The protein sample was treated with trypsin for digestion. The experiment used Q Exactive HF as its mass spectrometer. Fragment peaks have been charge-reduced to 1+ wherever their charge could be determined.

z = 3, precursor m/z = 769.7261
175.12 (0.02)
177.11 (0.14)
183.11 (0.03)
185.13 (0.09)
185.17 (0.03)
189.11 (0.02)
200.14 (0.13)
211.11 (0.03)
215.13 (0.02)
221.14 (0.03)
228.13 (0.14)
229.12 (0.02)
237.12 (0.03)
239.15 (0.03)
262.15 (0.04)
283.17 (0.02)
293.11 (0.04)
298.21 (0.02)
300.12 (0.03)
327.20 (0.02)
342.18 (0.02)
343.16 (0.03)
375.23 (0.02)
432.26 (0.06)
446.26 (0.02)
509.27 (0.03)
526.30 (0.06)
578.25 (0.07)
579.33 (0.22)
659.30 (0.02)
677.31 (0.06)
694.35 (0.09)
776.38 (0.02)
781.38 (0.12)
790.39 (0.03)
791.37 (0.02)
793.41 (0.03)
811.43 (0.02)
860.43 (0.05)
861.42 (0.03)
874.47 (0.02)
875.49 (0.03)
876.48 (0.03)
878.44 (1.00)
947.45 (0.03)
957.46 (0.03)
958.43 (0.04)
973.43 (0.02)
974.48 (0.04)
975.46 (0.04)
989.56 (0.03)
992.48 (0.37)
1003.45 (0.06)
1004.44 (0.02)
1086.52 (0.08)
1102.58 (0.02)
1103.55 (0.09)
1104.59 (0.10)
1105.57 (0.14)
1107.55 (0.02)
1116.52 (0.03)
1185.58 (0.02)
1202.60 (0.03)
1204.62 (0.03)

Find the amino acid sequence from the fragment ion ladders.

Precursor at m/z 769.7261 and 3+, hence neutral mass 2306.156 Da.

y series (read from the C-terminus; start 19.018, water plus a proton):
y1 175.12: +156.10 = R
y2 262.15: +87.03 = S
y3 375.23: +113.08 = L/I
y4 432.26: +57.03 = G
y5 579.33: +147.07 = F
y6 694.35: +115.02 = D
y7 781.38: +87.03 = S
y8 878.44: +97.06 = P
y9 992.48: +114.04 = N
y10 1105.57: +113.09 = L/I
y11 1204.62: +99.05 = V
The last y ion falls 1102.54 short of MH+, which corresponds to a gap of unknown composition

The b ladder begins at 1.007 (a proton) and is read from the N-terminus:
b2 185.13: +184.12 = a gap that may be A + L/I (this step gives no order)
b3 298.21: +113.08 = L/I
b5 526.30: +228.09 = a gap that may be M + P, or N + N (this step gives no order)
b 811.43: +285.13 = a gap that may be E + R, or V + W (this step gives no order)
b 974.48: +163.05 = Y
b 1202.60: +228.12 = a gap that may be D + L/I, or E + V (this step gives no order)

b 974.48 plus y 1204.62 differs from the neutral mass plus two protons by 129.07 = E

Result: {184.12}L{228.09}{285.13}YEVLNPSDFGLSR, incomplete where a mass is shown. I and L are not distinguished.

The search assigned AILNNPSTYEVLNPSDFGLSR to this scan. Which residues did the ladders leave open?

- AI: calculated 184.121, observed 184.12
- NN: calculated 228.086, observed 228.09
- PST: calculated 285.132, observed 285.13
Its calculated mass is 2306.154 Da, and the precursor gives 2306.156.

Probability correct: 0.99
Fragment matches: y1+ = 175.12 | b2+ = 185.13 | internal LN-CO = 200.14 | internal EV-H2O = 211.11 | internal LN = 228.13 | internal EV = 229.12 | y2+ = 262.15 | internal YE = 293.11 | b3+ = 298.21 | internal VLN = 327.20 | internal LNN = 342.18 | y3+ = 375.23 | y4+ = 432.26 | b5-NH3+ = 509.27 | b5+ = 526.30 | internal PSTYE = 578.25 | y5+ = 579.33 | y6-NH3+ = 677.31 | y6+ = 694.35 | y7+ = 781.38 | y14-H2O++ = 790.39 | b8-H2O+ = 793.41 | b8+ = 811.43 | y8-H2O+ = 860.43 | y8-NH3+ = 861.42 | y8+ = 878.44 | b9-NH3+ = 957.46 | b9+ = 974.48 | y9-NH3+ = 975.46 | y9+ = 992.48 | b10-NH3+ = 1086.52 | b10+ = 1103.55 | y10+ = 1105.57 | b11-NH3+ = 1185.58 | b11+ = 1202.60 | y11+ = 1204.62